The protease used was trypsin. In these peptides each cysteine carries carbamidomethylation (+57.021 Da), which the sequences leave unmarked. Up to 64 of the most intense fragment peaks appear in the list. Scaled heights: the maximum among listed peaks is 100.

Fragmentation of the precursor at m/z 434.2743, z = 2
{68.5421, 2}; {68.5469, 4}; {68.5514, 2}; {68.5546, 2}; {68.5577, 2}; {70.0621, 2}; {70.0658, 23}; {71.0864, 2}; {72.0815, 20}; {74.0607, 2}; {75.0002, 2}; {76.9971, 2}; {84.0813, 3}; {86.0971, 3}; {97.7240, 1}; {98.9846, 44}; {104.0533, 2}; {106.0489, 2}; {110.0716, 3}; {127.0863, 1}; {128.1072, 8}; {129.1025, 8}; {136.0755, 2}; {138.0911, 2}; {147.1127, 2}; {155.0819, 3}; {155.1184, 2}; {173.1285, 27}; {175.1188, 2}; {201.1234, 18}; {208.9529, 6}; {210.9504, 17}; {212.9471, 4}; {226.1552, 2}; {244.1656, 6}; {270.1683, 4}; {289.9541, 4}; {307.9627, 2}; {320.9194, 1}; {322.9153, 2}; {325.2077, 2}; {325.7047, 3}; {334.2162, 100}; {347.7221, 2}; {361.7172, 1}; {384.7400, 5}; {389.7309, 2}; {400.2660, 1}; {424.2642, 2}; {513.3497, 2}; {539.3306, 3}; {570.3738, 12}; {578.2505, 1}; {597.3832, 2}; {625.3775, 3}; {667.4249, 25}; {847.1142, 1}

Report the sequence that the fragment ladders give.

The precursor ion at m/z 434.2743 carries charge 2+, so its neutral mass is 866.534 Da.

Reading from the C-terminal end, the y series starts at water plus a proton (19.018):
y1 147.1127: +128.0949 = K
y2 244.1656: +97.0529 = P
y3 400.2660: +156.1004 = R
y4 513.3497: +113.0837 = L/I
y5 570.3738: +57.0241 = G
y6 667.4249: +97.0511 = P
How far from the last y ion to MH+? 200.12 = perhaps L/I + S, or T + V (order unknown)

What the steps support is [200.12]PGLRPK; they leave the rest open. L stands for leucine or isoleucine, which have the same mass.

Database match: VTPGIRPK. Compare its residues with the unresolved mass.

VT weighs 200.116, for the gap of 200.12.
Its calculated mass is 866.534 Da, and the precursor gives 866.534.

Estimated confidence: 99%
Annotated peaks:
334.22 y6++
173.13 a2
667.42 y6
70.07 imm(P)
72.08 imm(V)
201.12 b2
570.37 y5
129.10 y1-H2O
244.17 y2
384.74 y7++
84.08 imm(K-NH3)
155.08 int(PG)
86.10 imm(L/I)
325.70 y6-NH3++
74.06 imm(T)
424.26 int(PGIR)
513.35 y4
147.11 y1
226.16 y2-H2O
400.27 y3
127.09 int(PG-CO)